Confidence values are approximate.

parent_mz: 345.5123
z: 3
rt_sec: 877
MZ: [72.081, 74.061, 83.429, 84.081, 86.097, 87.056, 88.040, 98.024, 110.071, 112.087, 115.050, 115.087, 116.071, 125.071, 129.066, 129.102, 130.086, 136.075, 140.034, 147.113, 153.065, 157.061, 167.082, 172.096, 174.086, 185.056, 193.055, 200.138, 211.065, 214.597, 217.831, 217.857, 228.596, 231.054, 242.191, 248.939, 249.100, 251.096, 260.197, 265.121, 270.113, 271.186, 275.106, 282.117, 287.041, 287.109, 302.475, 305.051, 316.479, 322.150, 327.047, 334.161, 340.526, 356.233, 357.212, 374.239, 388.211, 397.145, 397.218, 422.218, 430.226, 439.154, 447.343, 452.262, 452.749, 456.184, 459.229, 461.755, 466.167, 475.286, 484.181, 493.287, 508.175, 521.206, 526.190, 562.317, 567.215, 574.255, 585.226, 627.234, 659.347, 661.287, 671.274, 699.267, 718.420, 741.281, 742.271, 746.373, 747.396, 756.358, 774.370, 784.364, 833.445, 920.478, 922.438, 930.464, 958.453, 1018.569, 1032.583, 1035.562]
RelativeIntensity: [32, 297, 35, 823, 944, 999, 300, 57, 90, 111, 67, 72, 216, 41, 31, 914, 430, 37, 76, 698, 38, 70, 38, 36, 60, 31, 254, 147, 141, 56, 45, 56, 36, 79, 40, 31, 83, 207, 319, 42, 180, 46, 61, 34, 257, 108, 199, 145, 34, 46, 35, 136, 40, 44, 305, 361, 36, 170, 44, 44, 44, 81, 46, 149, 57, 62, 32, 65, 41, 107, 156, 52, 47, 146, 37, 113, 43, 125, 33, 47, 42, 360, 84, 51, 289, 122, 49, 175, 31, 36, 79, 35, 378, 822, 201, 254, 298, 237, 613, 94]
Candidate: NSDRSTNLK
Assignment confidence: 99%
PTMs: none; Formula: C40H71N15O17; Theoretical neutral mass: 1033.5152 Da; Precursor error: -0.2 ppm; Explained intensity: 54%; Protein: Scaffold attachment factor B1 (SAFB, Q15424); Position in protein: 506-514; Organism: Homo sapiens; Neutral mass: 1033.515 Da; Order not fixed by the main ion series: none
Fragment matches: 74.061: y1^2, 84.081: Imm-K-NH3, 86.097: Imm-L/I, 87.056: a1, 88.040: Imm-D, 112.087: Imm-R-NH3, 129.102: y1-H2O, 130.086: y1-NH3, 147.113: y1, 174.086: a2, 185.056: b2-NH3, 228.596: b4-NH3^2, 260.197: y2, 357.212: y3-NH3, 374.239: y3, 456.184: b4-NH3, 459.229: int(RSTN), 475.286: y4, 562.317: y5, 661.287: b6, 718.420: y6, 833.445: y7, 920.478: y8

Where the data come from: Source organism: Homo sapiens. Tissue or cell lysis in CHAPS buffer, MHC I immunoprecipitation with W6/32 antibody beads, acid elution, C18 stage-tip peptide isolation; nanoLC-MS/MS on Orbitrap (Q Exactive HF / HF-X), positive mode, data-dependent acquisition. Sample conditions: extract: MHC class I immunoprecipitated peptides. Digestion enzyme: none used.